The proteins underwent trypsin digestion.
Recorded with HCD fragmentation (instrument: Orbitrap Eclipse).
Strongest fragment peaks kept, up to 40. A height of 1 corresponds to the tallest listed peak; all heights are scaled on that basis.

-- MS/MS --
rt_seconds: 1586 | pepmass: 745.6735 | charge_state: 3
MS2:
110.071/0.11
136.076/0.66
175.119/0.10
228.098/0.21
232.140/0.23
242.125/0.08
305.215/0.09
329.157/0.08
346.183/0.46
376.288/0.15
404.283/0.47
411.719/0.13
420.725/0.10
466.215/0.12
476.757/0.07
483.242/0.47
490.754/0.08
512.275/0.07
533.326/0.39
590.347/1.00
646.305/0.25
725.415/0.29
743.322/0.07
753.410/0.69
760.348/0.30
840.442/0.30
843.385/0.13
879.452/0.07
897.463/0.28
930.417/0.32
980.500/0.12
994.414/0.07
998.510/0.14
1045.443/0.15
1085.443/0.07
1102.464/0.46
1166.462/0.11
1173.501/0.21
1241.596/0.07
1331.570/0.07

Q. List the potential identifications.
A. (+304.21)-VEGYSGTAGDSM(+15.99)NYHNGR
Reliability: very strong

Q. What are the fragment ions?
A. {"b3": 590.347, "b4": 753.410, "immonium Y": 136.076, "y4": 483.242, "b1": 404.283, "y10-CH4SO": 1102.464, "y3": 346.183, "b2": 533.326, "y8-CH4SO": 930.417, "y6": 760.348, "b5": 840.442, "a4": 725.415, "b6": 897.463, "y5": 646.305, "y2": 232.140, "y11-CH4SO": 1173.501, "a1": 376.288, "y9-CH4SO": 1045.443, "b7": 998.510, "y7-CH4SO": 843.385, "y4-NH3": 466.215, "b7-H2O": 980.500, "y10": 1166.462, "immonium H": 110.071, "y1": 175.119, "tag ion": 305.215, "y4++": 242.125, "y3-NH3": 329.157, "y8": 994.414, "y6-NH3": 743.322, "b6-H2O": 879.452, "y13-CH4SO": 1331.570, "b10": 1241.596}

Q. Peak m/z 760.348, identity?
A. The peak at m/z 760.348 is the ion y6, which here means the last 6 residues (NYHNGR), charge 1+.

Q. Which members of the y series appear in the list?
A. y1, y2, y3, y4, y5, y6, y8 and y10.

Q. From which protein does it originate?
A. Tenascin (Tnc, Q80YX1), residues 2012 to 2029.

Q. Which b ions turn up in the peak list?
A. b1, b2, b3, b4, b5, b6, b7 and b10.